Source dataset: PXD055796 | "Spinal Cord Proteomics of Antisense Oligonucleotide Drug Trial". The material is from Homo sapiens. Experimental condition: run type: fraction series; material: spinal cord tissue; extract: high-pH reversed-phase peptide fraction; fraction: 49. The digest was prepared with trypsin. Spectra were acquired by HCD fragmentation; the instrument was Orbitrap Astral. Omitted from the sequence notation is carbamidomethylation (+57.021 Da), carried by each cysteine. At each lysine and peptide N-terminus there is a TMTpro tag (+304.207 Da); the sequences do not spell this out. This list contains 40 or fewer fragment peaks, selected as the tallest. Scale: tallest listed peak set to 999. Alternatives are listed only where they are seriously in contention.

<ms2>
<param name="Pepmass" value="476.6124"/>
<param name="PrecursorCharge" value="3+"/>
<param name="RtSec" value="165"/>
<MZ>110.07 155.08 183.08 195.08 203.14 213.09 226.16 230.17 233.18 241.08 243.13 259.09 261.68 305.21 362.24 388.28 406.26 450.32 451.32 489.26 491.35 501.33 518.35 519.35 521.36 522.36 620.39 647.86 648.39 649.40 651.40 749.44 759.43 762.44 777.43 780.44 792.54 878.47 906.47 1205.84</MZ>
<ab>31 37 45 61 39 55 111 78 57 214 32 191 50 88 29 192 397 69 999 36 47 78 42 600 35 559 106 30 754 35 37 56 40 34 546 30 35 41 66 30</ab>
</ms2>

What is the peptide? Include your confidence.
TLEEEAK
Confidence: 0.95

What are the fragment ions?
451.32 is y1+; 648.39 is b3+; 519.35 is b2+; 522.36 is y2+; 777.43 is b4+; 406.26 is b1+; 241.08 is int EE-H2O; 259.09 is int EE; 226.16 is y1++; 620.39 is a3+; 305.21 is intact tag; 501.33 is b2-H2O+; 906.47 is b5+; 749.44 is a4+; 261.68 is y2++; 491.35 is a2+; 878.47 is a5+; 651.40 is y3+; 762.44 is y4-H2O+; 243.13 is int LE; 780.44 is y4+

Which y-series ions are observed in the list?
y1, y2, y3 and y4.